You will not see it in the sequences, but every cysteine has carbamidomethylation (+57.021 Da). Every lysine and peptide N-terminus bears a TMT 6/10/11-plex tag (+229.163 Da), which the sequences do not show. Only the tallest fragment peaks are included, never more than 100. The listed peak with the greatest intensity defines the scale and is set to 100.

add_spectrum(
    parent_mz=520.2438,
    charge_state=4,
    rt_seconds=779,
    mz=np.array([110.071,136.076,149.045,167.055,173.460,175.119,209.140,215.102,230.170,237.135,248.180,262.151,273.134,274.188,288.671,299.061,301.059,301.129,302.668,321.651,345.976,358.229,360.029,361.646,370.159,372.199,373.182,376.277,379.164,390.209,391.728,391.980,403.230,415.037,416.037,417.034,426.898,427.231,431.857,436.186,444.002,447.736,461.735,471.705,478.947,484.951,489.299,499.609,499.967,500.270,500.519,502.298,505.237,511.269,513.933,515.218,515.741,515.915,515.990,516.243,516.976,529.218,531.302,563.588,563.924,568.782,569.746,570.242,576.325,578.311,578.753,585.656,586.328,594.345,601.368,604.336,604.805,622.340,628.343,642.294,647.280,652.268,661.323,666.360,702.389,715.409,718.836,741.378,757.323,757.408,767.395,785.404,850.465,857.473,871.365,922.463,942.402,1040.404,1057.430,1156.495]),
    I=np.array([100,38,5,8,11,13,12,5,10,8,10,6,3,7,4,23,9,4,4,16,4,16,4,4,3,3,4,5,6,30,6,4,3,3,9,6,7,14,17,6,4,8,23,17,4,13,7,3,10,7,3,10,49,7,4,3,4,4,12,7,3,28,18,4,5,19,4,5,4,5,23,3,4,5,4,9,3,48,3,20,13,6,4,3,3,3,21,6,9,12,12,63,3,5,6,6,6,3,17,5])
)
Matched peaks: y1 +R at 175.119, y2 +S at 262.151, y3 +Q at 390.209, y4 +D at 505.237, y5 +H at 642.294, y5²⁺ at 321.651, y6 +D at 757.323, y6²⁺ at 379.164, y7 +N at 871.365, y7²⁺ at 436.186, y8 +A at 942.402, y8²⁺ at 471.705, y9 +D at 1057.430, y9²⁺ at 529.218, y10 +V at 1156.495, y10²⁺ at 578.753, y11²⁺ +H at 647.280, y11³⁺ at 431.857, b1 +Q at 358.229, b3 +YT at 622.340, b4 +Y at 785.404, b5 +H at 922.463, b5²⁺ at 461.735, b6²⁺ +V at 511.269, b7²⁺ +D at 568.782, b9²⁺ +AN at 661.323, b10²⁺ +D at 718.836, b12³⁺ +HD at 563.588, y3-H2O at 372.199, y3-NH3 at 373.182, y6-H2O²⁺ at 370.159, y9-NH3 at 1040.404, y10-H2O²⁺ at 569.746, y10-NH3²⁺ at 570.242, b4-H2O at 767.395, a3 at 594.345, a4 at 757.408, precursor-H2O⁴⁺ at 515.741, precursor-NH3⁴⁺ at 515.990, internal-HV-CO at 209.140, internal-VD at 215.102, internal-HV at 237.135, internal-YH-CO at 273.134, internal-YH at 301.129, imm(H) at 110.071, imm(Y) at 136.076, cleaved tag at 230.170, precursor-NH3⁴⁺ iso1 at 516.243, b12³⁺ iso1 at 563.924
Peptide: QYTYHVDANDHDQSR
Certainty: 0.99
Competing matches: none close
Calculated monoisotopic mass: 2076.9452 Da; Precursor mass error: +0.4 ppm; Matched intensity: 71%; Bond coverage: 13 of 14; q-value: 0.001; From protein: Semenogelin-1 (SEMG1, P04279); Position in protein: 66-80; Species: Homo sapiens; Order taken from the database: Y2-T3

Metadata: The biological source of the sample is Homo sapiens. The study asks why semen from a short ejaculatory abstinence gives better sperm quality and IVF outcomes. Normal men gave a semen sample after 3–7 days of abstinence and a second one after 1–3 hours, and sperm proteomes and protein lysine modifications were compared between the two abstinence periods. Sample conditions: material: sperm from semen; clinical group: normal. Protein cleavage by trypsin. Setup: Orbitrap Fusion, HCD.